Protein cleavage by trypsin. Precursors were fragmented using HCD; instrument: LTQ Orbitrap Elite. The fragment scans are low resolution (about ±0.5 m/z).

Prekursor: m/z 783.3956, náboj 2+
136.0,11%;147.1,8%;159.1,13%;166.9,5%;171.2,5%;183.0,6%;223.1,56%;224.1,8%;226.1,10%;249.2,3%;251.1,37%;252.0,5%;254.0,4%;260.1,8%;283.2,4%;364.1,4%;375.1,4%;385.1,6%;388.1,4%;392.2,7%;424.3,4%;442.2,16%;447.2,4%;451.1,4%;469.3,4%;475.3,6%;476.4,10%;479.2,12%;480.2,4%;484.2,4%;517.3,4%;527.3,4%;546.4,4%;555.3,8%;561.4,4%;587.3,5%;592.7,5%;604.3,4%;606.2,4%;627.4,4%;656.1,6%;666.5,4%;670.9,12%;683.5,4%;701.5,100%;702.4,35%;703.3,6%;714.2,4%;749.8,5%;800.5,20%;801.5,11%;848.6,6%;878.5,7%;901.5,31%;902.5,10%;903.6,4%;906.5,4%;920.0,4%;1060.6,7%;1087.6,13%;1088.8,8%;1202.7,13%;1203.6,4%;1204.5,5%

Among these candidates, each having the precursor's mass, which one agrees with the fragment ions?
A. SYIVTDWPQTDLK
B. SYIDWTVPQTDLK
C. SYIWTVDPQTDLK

B.

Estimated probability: 0.99
Fragment assignments:
* 136.0 = imm Y
* 147.1 = y1
* 159.1 = imm W
* 223.1 = a2
* 251.1 = b2
* 260.1 = y2
* 364.1 = b3
* 375.1 = y3
* 442.2 = y8-18^2+
* 476.4 = y4
* 479.2 = b4
* 480.2 = b4 iso1
* 587.3 = y5-17
* 604.3 = y5
* 683.5 = y6-18
* 701.5 = y6
* 702.4 = y6 iso1
* 800.5 = y7
* 801.5 = y7 iso1
* 901.5 = y8
* 902.5 = y8 iso1
* 1087.6 = y9
* 1088.8 = y9 iso1
* 1202.7 = y10
* 1203.6 = y10 iso1